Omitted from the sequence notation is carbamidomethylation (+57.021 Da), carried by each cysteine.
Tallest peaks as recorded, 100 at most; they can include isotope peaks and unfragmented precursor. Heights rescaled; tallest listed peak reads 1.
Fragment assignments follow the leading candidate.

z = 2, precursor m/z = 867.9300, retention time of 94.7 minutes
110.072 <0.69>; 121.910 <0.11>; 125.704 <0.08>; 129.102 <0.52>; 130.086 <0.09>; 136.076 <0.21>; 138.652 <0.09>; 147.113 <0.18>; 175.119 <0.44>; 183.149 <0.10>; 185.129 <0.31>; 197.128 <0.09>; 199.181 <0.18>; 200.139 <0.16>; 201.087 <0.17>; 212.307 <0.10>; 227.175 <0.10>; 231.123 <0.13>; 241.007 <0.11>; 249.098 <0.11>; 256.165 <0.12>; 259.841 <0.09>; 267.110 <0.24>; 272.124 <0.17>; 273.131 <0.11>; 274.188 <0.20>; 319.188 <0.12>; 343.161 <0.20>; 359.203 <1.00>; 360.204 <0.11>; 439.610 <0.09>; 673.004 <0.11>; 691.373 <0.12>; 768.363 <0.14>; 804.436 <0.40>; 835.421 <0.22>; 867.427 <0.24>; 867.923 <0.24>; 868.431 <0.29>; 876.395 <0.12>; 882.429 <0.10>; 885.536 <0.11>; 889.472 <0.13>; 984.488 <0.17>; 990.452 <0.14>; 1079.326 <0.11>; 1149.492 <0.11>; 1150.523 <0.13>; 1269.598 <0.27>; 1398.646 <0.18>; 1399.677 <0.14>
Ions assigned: 175.119 [y1]; 359.203 [y3]; 984.488 [y8]; 1269.598 [y11]; 1398.646 [y12]; 768.363 [y13++]; 200.139 [b2]; 319.188 [b3-H2O]; 867.923 [precursor++]; 110.072 [imm H]; 136.076 [imm Y]; 360.204 [y3 iso1]; 868.431 [precursor++ iso1]
Putative IDs:
1) AKHEADVTFYVDPSR | fairly high, 90%
Modifications: none
Molecular formula: C77H115N21O25
Cleavages seen: 6 of 14
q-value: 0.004
Source protein: Outer membrane protein assembly factor BamA (bamA, A0ABR4RKG8)
Residues whose order the peaks leave open: A1-K2, A5-V7, T8-D12, P13-S14

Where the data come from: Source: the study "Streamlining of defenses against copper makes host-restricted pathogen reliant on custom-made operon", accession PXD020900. The sample analysed here came from Bordetella bronchiseptica. Conditions of this sample: material: cells; medium: Stainer-Scholte medium. The proteins had been digested by trypsin. Mass spectrometer used: Q Exactive.